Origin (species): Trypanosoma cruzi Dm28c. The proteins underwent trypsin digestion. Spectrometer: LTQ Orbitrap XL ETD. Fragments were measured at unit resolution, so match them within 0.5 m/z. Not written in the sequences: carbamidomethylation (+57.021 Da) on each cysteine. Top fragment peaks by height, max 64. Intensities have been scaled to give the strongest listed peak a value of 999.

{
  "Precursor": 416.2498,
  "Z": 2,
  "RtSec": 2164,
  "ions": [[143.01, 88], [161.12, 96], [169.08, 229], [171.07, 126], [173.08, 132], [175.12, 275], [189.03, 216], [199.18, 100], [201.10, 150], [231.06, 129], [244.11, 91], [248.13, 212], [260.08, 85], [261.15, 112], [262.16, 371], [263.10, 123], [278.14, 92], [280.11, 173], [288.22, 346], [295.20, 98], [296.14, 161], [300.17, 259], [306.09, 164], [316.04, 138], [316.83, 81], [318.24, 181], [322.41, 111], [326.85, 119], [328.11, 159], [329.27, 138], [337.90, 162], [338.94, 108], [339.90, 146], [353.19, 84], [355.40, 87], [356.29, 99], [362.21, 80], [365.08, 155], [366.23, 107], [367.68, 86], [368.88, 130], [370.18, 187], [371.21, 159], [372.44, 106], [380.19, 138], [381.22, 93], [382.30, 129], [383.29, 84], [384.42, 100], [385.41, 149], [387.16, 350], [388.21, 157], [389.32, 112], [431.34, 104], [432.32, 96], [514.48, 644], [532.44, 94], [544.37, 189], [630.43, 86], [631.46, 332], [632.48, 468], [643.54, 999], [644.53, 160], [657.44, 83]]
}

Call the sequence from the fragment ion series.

The precursor m/z of 416.2498 at charge 2+ translates to a neutral mass of 830.485 Da.

From the C-terminus, the y series, with water plus one proton (19.018) as its origin:
y1 175.12: +156.10 = R
y2 288.22: +113.10 = L/I
y4 514.48: +226.26 = tentatively E + P, or L/I + L/I, order unknown
y5 643.54: +129.06 = E
Final y -> MH+: 187.95 = tentatively G + M, or S + T, order unknown

Take a proton (1.007) as the start and read the b series from the N-terminus:
b2 189.03: +188.02 = tentatively G + M, or S + T, order unknown
b3 318.24: +129.21 = E
b4 431.34: +113.10 = L/I
b5 544.37: +113.03 = L/I
b6 657.44: +113.07 = L/I
From the final b ion to the whole peptide (MH+ minus water): 156.04 = R

Partial sequence: <188.02>ELLLR. L is written for L/I.

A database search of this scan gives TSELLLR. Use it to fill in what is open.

188.02 = TS (calculated 188.080)
Calculated mass 830.486 Da; observed 830.485 Da.

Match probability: 99%
Labelled peaks: 643.54 y5+; 514.48 y4+; 288.22 y2+; 175.12 y1+; 300.17 b3-H2O+; 189.03 b2+; 544.37 b5+; 318.24 b3+; 644.53 y5+ iso1; 171.07 b2-H2O+; 431.34 b4+; 161.12 a2+; 657.44 b6+